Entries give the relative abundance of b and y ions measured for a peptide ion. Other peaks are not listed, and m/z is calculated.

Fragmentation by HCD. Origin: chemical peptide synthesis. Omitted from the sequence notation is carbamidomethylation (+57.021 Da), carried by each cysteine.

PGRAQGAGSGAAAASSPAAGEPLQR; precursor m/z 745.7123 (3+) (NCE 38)
(938.505,1.00) y9;(455.728,0.61) b11^2;(513.314,0.60) y4;(491.247,0.49) b12^2;(770.416,0.39) y7;(699.378,0.37) y6;(841.453,0.33) y8;(420.210,0.31) b10^2;(1112.569,0.28) y11;(1025.537,0.26) y10
(526.765,0.23) b13^2;(910.438,0.22) b22^2;(910.449,0.22) b11;(175.119,0.22) y1;(839.412,0.18) b10;(1183.607,0.16) y12;(469.756,0.15) y9^2;(981.486,0.14) b12;(638.337,0.09) b7;(1052.523,0.09) b13
(510.278,0.08) b5;(1123.560,0.07) b14;(695.358,0.06) b8;(567.300,0.06) b6;(1254.644,0.06) y13;(782.390,0.06) b9;(391.699,0.06) b9^2;(382.220,0.05) b4;(1297.624,0.05) b16;(303.178,0.05) y2
(562.284,0.04) b14^2;(311.183,0.04) b3;(642.357,0.04) y5;(155.081,0.03) b2;(1210.592,0.03) b15;(348.183,0.02) b8^2;(605.800,0.02) b15^2;(416.262,0.02) y3;(319.672,0.02) b7^2

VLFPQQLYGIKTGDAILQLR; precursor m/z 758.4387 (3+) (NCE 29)
(957.544,1.00) y17^2;(213.160,0.50) b2;(1031.078,0.38) y18^2;(844.988,0.16) y15^2;(986.563,0.15) y9;(885.515,0.10) y8;(909.018,0.09) y16^2;(1114.658,0.09) y10;(724.417,0.09) y13^2;(713.467,0.09) y6
(780.959,0.08) y14^2;(529.346,0.07) y4;(360.228,0.06) b3;(1284.763,0.06) y12;(557.833,0.06) y10^2;(642.885,0.05) y12^2;(175.119,0.04) y1;(1447.827,0.04) y13;(642.430,0.03) y5;(828.494,0.02) y7
(416.262,0.02) y3;(1560.911,0.02) y14;(1227.742,0.02) y11;(288.203,0.02) y2

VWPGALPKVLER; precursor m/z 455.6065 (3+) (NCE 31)
(540.332,1.00) y10^2;(741.462,0.53) y6;(286.155,0.15) b2;(491.806,0.10) y9^2;(371.235,0.08) y6^2;(982.604,0.05) y9;(516.314,0.05) y4;(417.246,0.05) y3;(175.119,0.05) y1;(854.546,0.03) y7
(644.409,0.03) y5;(463.295,0.03) y8^2;(925.583,0.02) y8;(427.777,0.02) y7^2;(633.372,0.02) y11^2;(531.329,0.01) b10^2;(304.162,0.01) y2;(322.708,0.01) y5^2;(258.661,0.01) y4^2;(1079.657,0.01) y10